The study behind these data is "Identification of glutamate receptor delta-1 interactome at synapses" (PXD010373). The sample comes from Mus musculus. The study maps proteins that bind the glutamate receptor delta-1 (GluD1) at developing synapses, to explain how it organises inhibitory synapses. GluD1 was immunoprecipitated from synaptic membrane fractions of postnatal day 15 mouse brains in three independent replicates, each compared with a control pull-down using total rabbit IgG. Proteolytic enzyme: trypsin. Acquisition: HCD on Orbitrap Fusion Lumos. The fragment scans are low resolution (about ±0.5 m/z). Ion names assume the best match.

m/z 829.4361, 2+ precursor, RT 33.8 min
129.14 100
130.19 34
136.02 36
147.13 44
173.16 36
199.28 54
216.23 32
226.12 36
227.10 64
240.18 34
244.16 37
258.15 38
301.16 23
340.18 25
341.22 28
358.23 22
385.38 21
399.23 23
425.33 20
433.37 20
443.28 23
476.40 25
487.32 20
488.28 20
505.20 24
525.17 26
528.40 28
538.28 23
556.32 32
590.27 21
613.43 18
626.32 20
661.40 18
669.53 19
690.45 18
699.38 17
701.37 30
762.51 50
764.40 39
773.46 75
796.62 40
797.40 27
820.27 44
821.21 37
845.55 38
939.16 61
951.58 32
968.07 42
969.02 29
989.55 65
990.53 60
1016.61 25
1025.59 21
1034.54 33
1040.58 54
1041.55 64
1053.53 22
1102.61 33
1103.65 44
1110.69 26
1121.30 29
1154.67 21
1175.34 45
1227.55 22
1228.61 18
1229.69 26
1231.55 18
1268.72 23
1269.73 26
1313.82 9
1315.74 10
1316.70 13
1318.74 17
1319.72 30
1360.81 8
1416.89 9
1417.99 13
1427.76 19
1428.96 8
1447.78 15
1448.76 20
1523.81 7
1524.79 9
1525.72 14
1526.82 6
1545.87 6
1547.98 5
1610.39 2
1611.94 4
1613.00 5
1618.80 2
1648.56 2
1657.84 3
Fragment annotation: 147.13 = y1; 433.37 = y4; 845.55 = y8; 989.55 = y10; 1102.61 = y11; 1231.55 = y12; 1318.74 = y13; 1447.78 = y14; 340.18 = b3; 556.32 = b5; 669.53 = b6; 129.14 = y1-H2O; 538.28 = b5-H2O; 399.23 = a4; 528.40 = a5; 820.27 = p-H2O++
Call: IPESELGSPTLTSAQK (0.99)
Mods: none; Precursor mass error: +0.4 ppm; Cleavages seen: 8 of 15; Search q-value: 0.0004; Protein match: Tetratricopeptide repeat, ankyrin repeat and coiled-coil containing 2 (Tanc2, A0A140LJD2); Residues: 98-113; Taxon: Mus musculus; Measured neutral mass: 1656.858 Da